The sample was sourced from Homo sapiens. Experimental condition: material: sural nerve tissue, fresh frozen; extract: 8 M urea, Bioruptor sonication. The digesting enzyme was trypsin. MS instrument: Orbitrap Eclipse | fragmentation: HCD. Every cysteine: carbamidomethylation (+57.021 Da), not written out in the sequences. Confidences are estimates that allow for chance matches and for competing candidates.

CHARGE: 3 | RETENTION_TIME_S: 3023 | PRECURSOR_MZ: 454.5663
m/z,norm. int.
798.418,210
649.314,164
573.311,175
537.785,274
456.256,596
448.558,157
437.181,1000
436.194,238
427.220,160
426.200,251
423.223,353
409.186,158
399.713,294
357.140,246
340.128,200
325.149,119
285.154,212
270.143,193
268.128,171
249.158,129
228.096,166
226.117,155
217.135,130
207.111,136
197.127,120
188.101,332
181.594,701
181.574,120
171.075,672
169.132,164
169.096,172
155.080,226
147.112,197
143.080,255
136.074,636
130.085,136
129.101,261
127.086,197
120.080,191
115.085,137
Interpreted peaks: {"147.112": "y1 +K", "798.418": "y6", "399.713": "y6++", "456.256": "y7++ +L", "537.785": "y8++ +Y", "573.311": "y9++ +A", "129.101": "y1-H2O", "130.085": "y1-NH3", "448.558": "prec-H2O+++", "120.080": "imm(F)", "136.074": "imm(Y)"}
Candidates, best first:
#1 ESAYLYARFNK, probability 0.99
Formula: C63H92N16O18 | Calculated mass: 1360.6776 Da | Intensity explained: 30% | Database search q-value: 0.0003 | Residues the ladder does not order: E1-S2, Y6-N10